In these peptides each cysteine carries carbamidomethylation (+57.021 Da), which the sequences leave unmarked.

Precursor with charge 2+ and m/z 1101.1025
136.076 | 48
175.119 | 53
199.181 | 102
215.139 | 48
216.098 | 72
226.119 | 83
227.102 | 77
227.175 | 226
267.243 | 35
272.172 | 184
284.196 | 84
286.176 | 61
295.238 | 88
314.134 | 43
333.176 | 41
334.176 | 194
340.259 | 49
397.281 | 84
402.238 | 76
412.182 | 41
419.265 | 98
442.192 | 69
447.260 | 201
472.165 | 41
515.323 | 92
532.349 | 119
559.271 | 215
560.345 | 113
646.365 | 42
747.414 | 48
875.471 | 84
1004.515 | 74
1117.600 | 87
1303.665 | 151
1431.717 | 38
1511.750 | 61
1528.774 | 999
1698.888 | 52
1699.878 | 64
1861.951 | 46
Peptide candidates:
  LLIYGLPQGELEQTFNIPR | 99%
PTMs: none; Chemical formula: C102H161N25O29; Calculated monoisotopic mass: 2200.1892 Da; Precursor mass error: +0.6 ppm; Explained intensity: 72%; Bonds covered: 14 of 18; Precursor neutral mass: 2200.190 Da; Order not shown by the fragments: G9-E10, F15-I17
Peak labels:
ion	m/z
y1 +R	175.119
y2 +P	272.172
y5 +FNI	646.365
y6 +T	747.414
y7 +Q	875.471
y8 +E	1004.515
y9 +L	1117.600
y11 +GE	1303.665
y12 +Q	1431.717
y13 +P	1528.774
y15 +GL	1698.888
y16 +Y	1861.951
b2 +LL	227.175
b3 +I	340.259
b5 +YG	560.345
y13-NH3	1511.750
a2	199.181
a5	532.349
int(PQ)	226.119
int(IYG)	334.176
int(PQGE)	412.182
int(LIYG)	447.260
imm. Y	136.076
y15 iso1	1699.878

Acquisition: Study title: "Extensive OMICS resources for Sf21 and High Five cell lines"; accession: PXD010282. The study covers Spodoptera frugiperda and Trichoplusia ni. Conditions of this sample: strain: Sf21; material: cells; extract: tryptic peptides, high pH reversed-phase prefractionated; method: MaxQuant Andromeda peak list, HCD FTMS. Digestion was done with trypsin. Charge deconvolution was applied to those fragments whose charge was readable.